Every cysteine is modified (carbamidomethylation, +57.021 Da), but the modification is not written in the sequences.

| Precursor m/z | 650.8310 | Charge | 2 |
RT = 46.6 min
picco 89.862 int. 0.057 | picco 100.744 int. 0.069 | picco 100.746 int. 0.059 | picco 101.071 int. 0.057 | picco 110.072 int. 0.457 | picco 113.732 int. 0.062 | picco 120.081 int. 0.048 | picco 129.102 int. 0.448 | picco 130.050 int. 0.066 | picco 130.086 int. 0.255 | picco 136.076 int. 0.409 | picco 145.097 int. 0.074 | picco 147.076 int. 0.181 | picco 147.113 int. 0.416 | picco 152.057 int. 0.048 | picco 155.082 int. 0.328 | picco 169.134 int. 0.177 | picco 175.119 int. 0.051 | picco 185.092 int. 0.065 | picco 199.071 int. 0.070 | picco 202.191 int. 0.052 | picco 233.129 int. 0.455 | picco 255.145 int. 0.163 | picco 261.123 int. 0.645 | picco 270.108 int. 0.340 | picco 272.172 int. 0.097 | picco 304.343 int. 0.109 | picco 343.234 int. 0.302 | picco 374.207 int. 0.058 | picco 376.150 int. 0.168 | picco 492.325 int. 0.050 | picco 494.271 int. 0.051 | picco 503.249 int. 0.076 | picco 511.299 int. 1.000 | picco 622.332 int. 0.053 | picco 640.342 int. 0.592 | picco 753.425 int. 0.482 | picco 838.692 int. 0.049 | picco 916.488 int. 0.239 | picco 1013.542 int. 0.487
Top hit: ATDPYIEPAAPR (very high)
Molecular formula: C58H89N15O19
Monoisotopic mass: 1299.6459 Da
Precursor mass error: +1.2 ppm
Bonds covered: 7 of 11
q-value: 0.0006
Stretches of unproven order: A1-D3, P8-A10
Fragment assignments: immonium Y 136.076, a2 145.097, b2-H2O 155.082, y1 175.119, int PY-CO 233.129, y2-NH3 255.145, int PY 261.123, b3-H2O 270.108, y2 272.172, int PYI 374.207, int DPY 376.150, y5-NH3 494.271, int PYIE 503.249, y5 511.299, y6-H2O 622.332, y6 640.342, y7 753.425, y8 916.488, y9 1013.542

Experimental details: The proteins underwent trypsin digestion. The spectra were recorded on Q Exactive.